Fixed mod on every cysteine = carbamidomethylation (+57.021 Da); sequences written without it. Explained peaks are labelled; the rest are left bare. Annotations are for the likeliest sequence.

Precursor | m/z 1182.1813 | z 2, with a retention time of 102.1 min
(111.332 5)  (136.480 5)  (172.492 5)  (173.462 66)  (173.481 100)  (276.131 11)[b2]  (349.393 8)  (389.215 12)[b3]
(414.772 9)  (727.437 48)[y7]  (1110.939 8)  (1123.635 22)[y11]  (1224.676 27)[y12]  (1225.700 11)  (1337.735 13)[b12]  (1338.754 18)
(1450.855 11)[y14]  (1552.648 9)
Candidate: QFLWGPALLITPALDPGVTVVR
Assignment confidence: 0.90
Formula: C113H179N27O28; Calculated monoisotopic mass: 2362.3413 Da; Precursor mass error: +2.9 ppm; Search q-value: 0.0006; Precursor neutral mass: 2362.348 Da; Order not fixed by the main ion series: Q1-F2, W4-L8, A13-D15, P16-R22

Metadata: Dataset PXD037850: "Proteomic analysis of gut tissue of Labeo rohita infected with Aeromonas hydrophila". Organism: Labeo rohita. Experimental condition: material: intestine tissue; treatment: vehicle (PBS injection); time: 48 hours post infection. Digestion was done with trypsin. Fragment spectra were generated by HCD and measured on Orbitrap Fusion.